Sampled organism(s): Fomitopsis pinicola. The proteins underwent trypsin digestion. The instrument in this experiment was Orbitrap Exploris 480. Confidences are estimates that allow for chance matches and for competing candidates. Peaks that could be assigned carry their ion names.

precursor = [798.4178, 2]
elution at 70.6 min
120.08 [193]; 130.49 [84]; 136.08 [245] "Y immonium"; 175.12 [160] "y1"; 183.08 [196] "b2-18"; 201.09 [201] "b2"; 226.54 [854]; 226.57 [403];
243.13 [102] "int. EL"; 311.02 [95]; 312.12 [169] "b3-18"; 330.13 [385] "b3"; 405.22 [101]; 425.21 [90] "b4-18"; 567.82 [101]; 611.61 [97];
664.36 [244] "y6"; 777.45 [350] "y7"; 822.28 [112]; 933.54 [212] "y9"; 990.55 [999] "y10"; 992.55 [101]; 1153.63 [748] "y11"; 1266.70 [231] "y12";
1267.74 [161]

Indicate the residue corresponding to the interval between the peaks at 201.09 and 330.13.
Peak-to-peak difference 129.04; matches glutamate (E), residue mass 129.04.

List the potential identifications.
{"EAELYGGVLSTSLTR": "confident, 99%"}

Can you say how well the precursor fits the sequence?
The theoretical value, m/z 798.4174, yields a relative error of +0.5 ppm.

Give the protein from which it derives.
Cytochrome b-c1 complex subunit 2, mitochondrial (DAEQUDRAFT_727672, A0A165PS27, Daedalea quercina), residues 81 to 95 (shared; other genes: 1).

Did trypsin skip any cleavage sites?
Zero missed sites.

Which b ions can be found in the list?
b2 and b3.